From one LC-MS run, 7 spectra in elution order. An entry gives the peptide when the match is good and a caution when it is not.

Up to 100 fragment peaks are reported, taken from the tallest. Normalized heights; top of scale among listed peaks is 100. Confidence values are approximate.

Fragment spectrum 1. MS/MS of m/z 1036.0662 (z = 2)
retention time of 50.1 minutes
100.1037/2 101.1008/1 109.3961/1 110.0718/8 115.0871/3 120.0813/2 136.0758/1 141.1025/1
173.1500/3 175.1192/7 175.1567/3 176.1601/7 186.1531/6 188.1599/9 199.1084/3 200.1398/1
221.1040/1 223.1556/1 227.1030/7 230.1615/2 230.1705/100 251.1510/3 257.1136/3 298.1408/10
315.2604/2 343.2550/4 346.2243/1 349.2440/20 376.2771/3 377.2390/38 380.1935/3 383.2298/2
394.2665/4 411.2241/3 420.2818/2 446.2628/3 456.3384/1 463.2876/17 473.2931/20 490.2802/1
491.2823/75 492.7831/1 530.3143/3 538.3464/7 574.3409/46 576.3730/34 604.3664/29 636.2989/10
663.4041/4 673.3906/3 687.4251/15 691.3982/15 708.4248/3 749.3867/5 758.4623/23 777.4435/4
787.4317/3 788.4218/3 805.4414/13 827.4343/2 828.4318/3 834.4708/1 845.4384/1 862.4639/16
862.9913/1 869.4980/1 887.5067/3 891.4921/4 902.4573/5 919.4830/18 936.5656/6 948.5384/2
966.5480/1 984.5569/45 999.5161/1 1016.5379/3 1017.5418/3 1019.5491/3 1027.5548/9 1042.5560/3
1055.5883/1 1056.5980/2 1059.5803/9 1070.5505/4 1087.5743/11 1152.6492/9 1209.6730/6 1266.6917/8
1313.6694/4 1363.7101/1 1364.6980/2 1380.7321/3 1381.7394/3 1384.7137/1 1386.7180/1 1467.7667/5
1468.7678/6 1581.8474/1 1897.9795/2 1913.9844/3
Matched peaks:
376.28: y1 +K(+229.16)
473.29: y2 +D(-18.01)
574.34: y3 +T
687.43: y4 +I
758.46: y5 +A
887.51: y6 +E
984.56: y7 +P
1055.59: y8 +A
1152.65: y9 +P
1209.67: y10 +G
1266.69: y11 +G
1380.73: y12 +N
1467.77: y13 +S
377.24: b1 +(+229.16)-F
491.28: b2 +N
604.37: b3 +I
691.40: b4 +S
805.44: b5 +N
862.46: b6 +G
919.48: b7 +G
1016.54: b8 +P
1087.57: b9 +A
1313.67: b11 +PE
1384.71: b12 +A
869.50: y6-H2O
966.55: y7-H2O
1363.71: y12-NH3
673.39: b4-H2O
787.43: b5-H2O
788.42: b5-NH3
845.44: b6-NH3
902.46: b7-NH3
999.52: b8-NH3
1070.55: b9-NH3
349.24: a1
463.29: a2
576.37: a3
663.40: a4
777.44: a5
834.47: a6
891.49: a7
1059.58: a9
1027.55: prec-NH3++
199.11: internal-PE-CO
227.10: internal-PE
298.14: internal-APE
411.22: internal-PEAI
120.08: imm. F
230.17: intact tag
1017.54: b8 M+1
1381.74: y12 M+1
1468.77: y13 M+1
Ranking:
1. (+229.16)-FNISNGGPAPEAITD(-18.01)K(+229.16), 0.90
Modifications: a TMT 6/10/11-plex tag on the N-terminus, dehydration on D15 and a TMT 6/10/11-plex tag on K16
Elemental formula: C87[13C]8H149N21[15N]2O28
Share of listed intensity explained: 82%
Taxon: Mus musculus

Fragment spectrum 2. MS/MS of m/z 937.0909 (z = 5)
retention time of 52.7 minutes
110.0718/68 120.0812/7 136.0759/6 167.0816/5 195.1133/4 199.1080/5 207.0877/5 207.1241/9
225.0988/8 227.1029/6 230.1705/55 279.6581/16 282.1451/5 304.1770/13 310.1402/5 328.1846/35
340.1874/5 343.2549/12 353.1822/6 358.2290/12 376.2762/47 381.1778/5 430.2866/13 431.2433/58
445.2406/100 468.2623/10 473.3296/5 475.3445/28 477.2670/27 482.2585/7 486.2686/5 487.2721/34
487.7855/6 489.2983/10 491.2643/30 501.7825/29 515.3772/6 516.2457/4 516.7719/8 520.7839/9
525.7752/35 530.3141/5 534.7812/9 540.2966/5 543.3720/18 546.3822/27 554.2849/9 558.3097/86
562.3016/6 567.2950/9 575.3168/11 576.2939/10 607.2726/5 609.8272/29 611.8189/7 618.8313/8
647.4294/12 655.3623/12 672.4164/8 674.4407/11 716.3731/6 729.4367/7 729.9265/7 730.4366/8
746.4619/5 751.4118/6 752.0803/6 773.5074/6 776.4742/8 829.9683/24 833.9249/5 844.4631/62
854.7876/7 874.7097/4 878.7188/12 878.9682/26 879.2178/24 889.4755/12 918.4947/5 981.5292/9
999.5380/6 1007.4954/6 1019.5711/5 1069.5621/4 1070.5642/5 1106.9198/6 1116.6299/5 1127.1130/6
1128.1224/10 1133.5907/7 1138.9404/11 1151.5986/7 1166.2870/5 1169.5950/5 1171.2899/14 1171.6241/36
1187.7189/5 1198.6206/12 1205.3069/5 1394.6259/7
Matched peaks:
376.28: y1 +K(+229.16)
475.34: y2 +V
546.38: y3 +A
647.43: y4 +T
776.47: y5 +E
1187.72: y9
729.93: y11++ +RD
829.97: y13++ +AE
1106.92: y26+++
1171.62: y28+++ +PP
1205.31: y29+++ +T
343.25: b1 +(+229.16)-L
430.29: b2 +S
543.37: b3 +L
672.42: b4 +E
729.44: b5 +G
844.46: b6 +D
981.53: b7 +H
491.26: b7++
534.78: b8++ +S
1169.60: b9 +T
878.97: y14-NH3++
482.26: b7-H2O++
525.78: b8-H2O++
1151.60: b9-H2O
576.29: b9-H2O++
833.92: b14-H2O++
515.38: a3
282.15: internal-PPS
353.18: internal-PPSA
516.25: internal-PPSAY
110.07: imm. H
120.08: imm. F
136.08: imm. Y
230.17: intact tag
Ranking:
1. (+229.16)-LSLEGDHSTPPSAYGSVK(+229.16)PYTN(+0.98)FDAERDALNIETAVK(+229.16), 0.40
2. (+229.16)-LSLEGDHSTPPSAYGSVK(+229.16)PYTNFDAERDALNIETAVK(+229.16) via the M+1 peak, 0.20

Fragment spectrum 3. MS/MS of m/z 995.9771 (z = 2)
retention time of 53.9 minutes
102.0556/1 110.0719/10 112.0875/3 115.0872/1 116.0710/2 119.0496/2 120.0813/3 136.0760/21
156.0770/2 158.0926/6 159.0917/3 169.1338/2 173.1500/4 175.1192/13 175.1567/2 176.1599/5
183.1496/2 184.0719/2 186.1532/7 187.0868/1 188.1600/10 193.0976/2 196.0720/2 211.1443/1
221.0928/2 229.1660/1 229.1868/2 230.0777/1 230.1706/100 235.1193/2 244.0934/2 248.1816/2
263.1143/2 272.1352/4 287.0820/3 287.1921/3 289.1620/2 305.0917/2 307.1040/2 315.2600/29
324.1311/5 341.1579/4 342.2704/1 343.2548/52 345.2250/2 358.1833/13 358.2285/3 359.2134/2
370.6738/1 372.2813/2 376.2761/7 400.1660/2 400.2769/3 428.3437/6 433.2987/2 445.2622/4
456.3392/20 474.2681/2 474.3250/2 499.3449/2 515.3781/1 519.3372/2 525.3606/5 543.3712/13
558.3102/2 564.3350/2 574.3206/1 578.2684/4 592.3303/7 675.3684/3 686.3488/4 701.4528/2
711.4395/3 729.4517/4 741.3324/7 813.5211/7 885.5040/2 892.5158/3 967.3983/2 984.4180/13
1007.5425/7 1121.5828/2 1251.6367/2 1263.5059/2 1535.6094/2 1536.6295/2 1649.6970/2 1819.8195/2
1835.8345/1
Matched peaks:
175.12: y1 +R
289.16: y2 +N
358.18: y3 +S(-18.01)
578.27: y5 +GY
741.33: y6 +Y
984.42: y8 +NE
1535.61: y12
343.25: b1 +(+229.16)-L
456.34: b2 +I
543.37: b3 +S
729.45: b4 +W
892.52: b5 +Y
1007.54: b6 +D
1121.58: b7 +N
158.09: y1-NH3
272.14: y2-NH3
341.16: y3-NH3
967.40: y8-NH3
525.36: b3-H2O
711.44: b4-H2O
315.26: a1
428.34: a2
515.38: a3
701.45: a4
156.08: internal-S(-18.01)N-CO
184.07: internal-S(-18.01)N
193.10: internal-YG-CO
221.09: internal-YG
230.08: internal-DN
244.09: internal-NE
102.06: imm. E
112.09: imm. R-NH3
136.08: imm. Y
159.09: imm. W
230.17: intact tag
Ranking:
1. (+229.16)-LISWYDNEYGYS(-18.01)NR, 0.90
Modifications: a TMT 6/10/11-plex tag on the N-terminus and dehydration on S12
Elemental formula: C89[13C]4H128N21[15N]O27
Share of listed intensity explained: 70%

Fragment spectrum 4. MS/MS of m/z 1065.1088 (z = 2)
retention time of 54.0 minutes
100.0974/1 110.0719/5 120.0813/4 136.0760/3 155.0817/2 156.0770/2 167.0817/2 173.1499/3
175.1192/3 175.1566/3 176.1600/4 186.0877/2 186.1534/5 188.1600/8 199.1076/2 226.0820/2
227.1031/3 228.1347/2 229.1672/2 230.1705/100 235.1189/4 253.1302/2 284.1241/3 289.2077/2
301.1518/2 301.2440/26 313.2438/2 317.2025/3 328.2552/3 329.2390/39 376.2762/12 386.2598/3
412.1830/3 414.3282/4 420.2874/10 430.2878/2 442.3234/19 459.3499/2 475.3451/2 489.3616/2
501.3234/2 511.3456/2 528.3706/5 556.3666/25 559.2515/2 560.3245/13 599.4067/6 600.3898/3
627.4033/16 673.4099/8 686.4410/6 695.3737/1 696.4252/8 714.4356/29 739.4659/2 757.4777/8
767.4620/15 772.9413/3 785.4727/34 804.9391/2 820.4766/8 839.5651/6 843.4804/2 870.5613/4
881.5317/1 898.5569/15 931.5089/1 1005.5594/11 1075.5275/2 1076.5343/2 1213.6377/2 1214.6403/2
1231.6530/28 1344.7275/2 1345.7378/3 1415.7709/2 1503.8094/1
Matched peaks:
376.28: y1 +K(+229.16)
560.32: y3 +D(-18.01)S
673.41: y4 +I
820.48: y5 +F
1005.56: y7 +GQ
1231.65: y9 +PE
1344.73: y10 +I
1415.77: y11 +A
329.24: b1 +(+229.16)-V
442.32: b2 +L
556.37: b3 +N
627.40: b4 +A
714.44: b5 +S
785.47: b6 +A
898.56: b7 +I
931.51: y6-NH3
1213.64: y9-H2O
696.43: b5-H2O
767.46: b6-H2O
881.53: b7-NH3
301.24: a1
414.33: a2
528.37: a3
599.41: a4
686.44: a5
757.48: a6
870.56: a7
186.09: internal-NA
199.11: internal-PE-CO
227.10: internal-PE
228.13: internal-LN
284.12: internal-PEG
412.18: internal-PEGQ
559.25: internal-PEGQF
120.08: imm. F
230.17: intact tag
1214.64: y9-H2O M+1
1345.74: y10 M+1
Ranking:
1. (+229.16)-VLNASAIPEGQFID(-18.01)SK(+229.16), 0.65
2. (+229.16)-VLNASAIPEGQFIDS(-18.01)K(+229.16), 0.20

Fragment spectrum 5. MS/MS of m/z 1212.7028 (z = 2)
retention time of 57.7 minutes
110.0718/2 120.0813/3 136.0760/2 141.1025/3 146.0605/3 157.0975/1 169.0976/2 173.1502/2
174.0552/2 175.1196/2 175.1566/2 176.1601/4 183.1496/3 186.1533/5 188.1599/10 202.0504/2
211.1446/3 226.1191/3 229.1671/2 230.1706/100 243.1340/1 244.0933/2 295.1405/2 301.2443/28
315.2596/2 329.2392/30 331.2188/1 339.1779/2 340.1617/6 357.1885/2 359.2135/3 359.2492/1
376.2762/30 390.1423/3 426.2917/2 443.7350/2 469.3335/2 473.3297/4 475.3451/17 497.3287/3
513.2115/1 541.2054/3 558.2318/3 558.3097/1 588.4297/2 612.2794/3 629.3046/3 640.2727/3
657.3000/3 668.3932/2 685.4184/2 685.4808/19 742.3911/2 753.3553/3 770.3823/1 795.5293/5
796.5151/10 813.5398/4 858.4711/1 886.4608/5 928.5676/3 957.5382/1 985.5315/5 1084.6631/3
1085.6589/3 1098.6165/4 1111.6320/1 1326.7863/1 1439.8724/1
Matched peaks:
376.28: y1 +K(+229.16)
475.35: y2 +V
588.43: y3 +I
685.48: y4 +P
813.54: y5 +Q
928.57: y6 +D
1084.66: y8 +GV
1326.79: y10 +IE
1439.87: y11 +L
329.24: b1 +(+229.16)-V
426.29: b2 +P
497.33: b3 +A
668.39: b5 +GN
886.46: b6 +W(+31.99)
985.53: b7 +V
1098.62: b8 +L
359.25: y1-NH3
796.52: y5-NH3
301.24: a1
469.33: a3
858.47: a6
957.54: a7
141.10: internal-PA-CO
157.10: internal-GV
169.10: internal-PA
183.15: internal-PI-CO
211.14: internal-PI
226.12: internal-QP
243.13: internal-IE
244.09: internal-DQ
340.16: internal-PAGN
390.14: internal-GNW(+31.99)
558.23: internal-PAGNW(+31.99)
657.30: internal-PAGNW(+31.99)V
230.17: intact tag
1085.66: y8 M+1
Ranking:
1. (+229.16)-VPAGNW(+31.99)VLIEGVDQPIVK(+229.16), 0.90
Modifications: a TMT 6/10/11-plex tag on the N-terminus, dioxidation on W6 and a TMT 6/10/11-plex tag on K18
Elemental formula: C106[13C]8H184N24[15N]2O31
Share of listed intensity explained: 78%
Taxon: Mus musculus

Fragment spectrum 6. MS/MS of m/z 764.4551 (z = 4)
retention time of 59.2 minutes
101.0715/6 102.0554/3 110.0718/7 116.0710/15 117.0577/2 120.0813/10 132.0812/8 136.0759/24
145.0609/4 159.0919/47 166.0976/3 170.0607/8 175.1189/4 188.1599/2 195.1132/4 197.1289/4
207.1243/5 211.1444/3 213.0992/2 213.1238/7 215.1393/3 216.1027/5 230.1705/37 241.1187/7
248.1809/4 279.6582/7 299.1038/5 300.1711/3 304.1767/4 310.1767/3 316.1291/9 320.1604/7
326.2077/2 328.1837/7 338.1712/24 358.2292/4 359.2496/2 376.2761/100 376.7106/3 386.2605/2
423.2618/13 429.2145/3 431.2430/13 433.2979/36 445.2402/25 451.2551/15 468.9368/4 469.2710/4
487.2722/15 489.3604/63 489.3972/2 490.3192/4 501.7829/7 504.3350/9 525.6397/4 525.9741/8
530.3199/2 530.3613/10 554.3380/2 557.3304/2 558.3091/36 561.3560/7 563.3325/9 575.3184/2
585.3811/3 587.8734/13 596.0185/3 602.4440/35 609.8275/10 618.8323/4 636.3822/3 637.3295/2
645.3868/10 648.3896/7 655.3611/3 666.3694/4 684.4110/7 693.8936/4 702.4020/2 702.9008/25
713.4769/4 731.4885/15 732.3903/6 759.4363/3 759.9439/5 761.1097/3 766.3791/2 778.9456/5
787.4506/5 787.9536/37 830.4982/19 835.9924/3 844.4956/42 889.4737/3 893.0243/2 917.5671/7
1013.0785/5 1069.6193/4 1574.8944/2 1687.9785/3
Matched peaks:
376.28: y1 +K(+229.16)
489.36: y2 +L
602.44: y3 +L
731.49: y4 +E
917.57: y5 +W
684.41: y9++
530.36: b3++ +(+229.16)-K(+229.16)K(+229.16)D
587.87: b4++ +D
645.39: b5++ +D
702.90: b6++ +D
468.94: b6+++
759.44: b7++ +L
1574.89: b8 +G
787.95: b8++
525.64: b8+++
1687.98: b9 +I
844.50: b9++
563.33: b9+++
893.02: b10++ +P
1013.08: b12++ +PE(+14.02)
1069.62: b13++ +I
359.25: y1-NH3
713.48: y4-H2O
636.38: b5-H2O++
693.89: b6-H2O++
778.95: b8-H2O++
759.94: prec-H2O++++
195.11: internal-PP
211.14: internal-IP
213.12: internal-PE(+14.02)-CO
241.12: internal-PE(+14.02)
300.17: internal-IW
316.13: internal-WE
320.16: internal-PPE(+14.02)-H2O
338.17: internal-PPE(+14.02)
429.21: internal-IWE
451.26: internal-IPPE(+14.02)
766.38: internal-PPE(+14.02)IWE
102.06: imm. E
159.09: imm. W
230.17: intact tag
469.27: b6+++ M+1
Ranking:
1. (+229.16)-K(+229.16)K(+229.16)DDDDLGIPPE(+14.02)IWELLK(+229.16), 0.85
Modifications: a TMT 6/10/11-plex tag on the N-terminus, a TMT 6/10/11-plex tag on K1, a TMT 6/10/11-plex tag on K2, methylation on E12 and a TMT 6/10/11-plex tag on K18
Elemental formula: C130[13C]16H236N26[15N]4O39
Share of listed intensity explained: 59%
Taxon: Mus musculus

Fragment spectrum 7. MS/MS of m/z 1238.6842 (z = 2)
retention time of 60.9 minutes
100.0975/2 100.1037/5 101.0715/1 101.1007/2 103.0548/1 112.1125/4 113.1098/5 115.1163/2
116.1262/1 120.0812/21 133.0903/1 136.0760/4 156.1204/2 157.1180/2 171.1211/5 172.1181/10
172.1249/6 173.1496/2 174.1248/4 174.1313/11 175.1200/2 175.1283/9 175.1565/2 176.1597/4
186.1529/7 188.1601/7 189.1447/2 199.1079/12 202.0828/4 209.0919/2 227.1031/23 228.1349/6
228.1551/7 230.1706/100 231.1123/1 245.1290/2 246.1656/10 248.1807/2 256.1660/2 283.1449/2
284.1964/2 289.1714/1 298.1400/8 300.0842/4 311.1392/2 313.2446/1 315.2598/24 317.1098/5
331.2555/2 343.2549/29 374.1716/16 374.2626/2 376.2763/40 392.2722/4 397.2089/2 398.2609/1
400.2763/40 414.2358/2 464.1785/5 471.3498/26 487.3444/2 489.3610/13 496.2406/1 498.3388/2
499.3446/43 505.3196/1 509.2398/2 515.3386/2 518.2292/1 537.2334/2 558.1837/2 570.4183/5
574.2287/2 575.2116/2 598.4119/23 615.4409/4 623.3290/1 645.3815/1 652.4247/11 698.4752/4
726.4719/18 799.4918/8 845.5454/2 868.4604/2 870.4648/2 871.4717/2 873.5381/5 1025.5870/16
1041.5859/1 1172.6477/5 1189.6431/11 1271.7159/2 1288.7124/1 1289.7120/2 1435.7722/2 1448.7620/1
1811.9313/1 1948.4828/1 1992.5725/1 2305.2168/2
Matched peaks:
376.28: y1 +K(+229.16)
489.36: y2 +L
652.42: y3 +Y
799.49: y4 +F
1041.59: y6 +P(+15.99)E
343.25: b1 +(+229.16)-I
400.28: b2 +G
499.34: b3 +V
598.41: b4 +V
726.47: b5 +Q
873.54: b6 +F
1189.64: b9 +SND
1288.71: b10 +V
1435.77: b11 +F
315.26: a1
471.35: a3
570.42: a4
698.48: a5
845.55: a6
202.08: internal-SN
228.13: internal-VQ
256.17: internal-GVV
283.14: internal-FY-CO
311.14: internal-FY
317.11: internal-SND
464.18: internal-FSND
537.23: internal-FP(+15.99)EF
101.07: imm. Q
120.08: imm. F
136.08: imm. Y
230.17: intact tag
1289.71: b10 M+1
Ranking:
1. (+229.16)-IGVVQFSNDVFP(+15.99)EFYLK(+229.16), 0.70

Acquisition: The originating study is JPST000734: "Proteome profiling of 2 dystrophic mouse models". The sample was prepared from Mus musculus. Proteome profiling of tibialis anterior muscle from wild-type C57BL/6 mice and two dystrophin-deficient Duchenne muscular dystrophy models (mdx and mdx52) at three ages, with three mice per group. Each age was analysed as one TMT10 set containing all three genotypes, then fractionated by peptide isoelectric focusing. Sample conditions: strain: C57BL/6 background; material: tibialis anterior muscle; health: mixed: healthy and Duchenne muscular dystrophy models; time: 16 weeks of age; multiplexed genotypes: wild type, mdx, mdx52 (3 mice each); fraction: IEF fraction 45. Digest: trypsin. Precursors were fragmented using HCD; instrument: Q Exactive.